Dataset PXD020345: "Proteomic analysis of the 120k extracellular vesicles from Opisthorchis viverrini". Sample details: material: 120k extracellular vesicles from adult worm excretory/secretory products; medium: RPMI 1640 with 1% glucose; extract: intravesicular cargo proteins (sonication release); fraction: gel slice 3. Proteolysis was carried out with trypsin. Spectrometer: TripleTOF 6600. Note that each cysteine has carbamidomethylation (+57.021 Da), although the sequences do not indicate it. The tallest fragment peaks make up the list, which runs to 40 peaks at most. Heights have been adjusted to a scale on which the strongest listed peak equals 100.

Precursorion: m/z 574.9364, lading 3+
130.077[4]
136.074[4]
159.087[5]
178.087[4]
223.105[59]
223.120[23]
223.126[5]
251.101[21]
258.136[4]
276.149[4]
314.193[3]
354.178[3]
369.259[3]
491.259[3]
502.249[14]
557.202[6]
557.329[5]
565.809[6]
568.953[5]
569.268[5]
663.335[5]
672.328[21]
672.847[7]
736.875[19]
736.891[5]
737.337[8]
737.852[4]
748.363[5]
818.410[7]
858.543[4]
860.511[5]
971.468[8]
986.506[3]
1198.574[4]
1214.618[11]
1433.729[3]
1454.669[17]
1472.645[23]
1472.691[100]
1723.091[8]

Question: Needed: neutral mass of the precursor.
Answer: The expression (m/z − 1.00728) × 3 evaluates to 1721.787 Da.

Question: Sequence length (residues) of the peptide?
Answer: 13 residues in total.

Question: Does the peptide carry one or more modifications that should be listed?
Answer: Modifications to report: none.

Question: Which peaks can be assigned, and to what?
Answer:
276.149 → y2 +EK
502.249 → y4 +PE
1214.618 → y9
672.328 → y10(2+) +E
1472.691 → y11 +E
251.101 → b2 +SY
258.136 → y2-H2O
663.335 → y10-H2O(2+)
1454.669 → y11-H2O
223.105 → a2
569.268 → precursor-NH3(3+)
136.074 → immonium Y

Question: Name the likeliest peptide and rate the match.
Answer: SYEELREQWPEEK (confidence 99%)

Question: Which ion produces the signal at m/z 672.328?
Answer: The ion observed at m/z 672.328 is y10(2+). It represents the last 10 residues (ELREQWPEEK), charge 2+.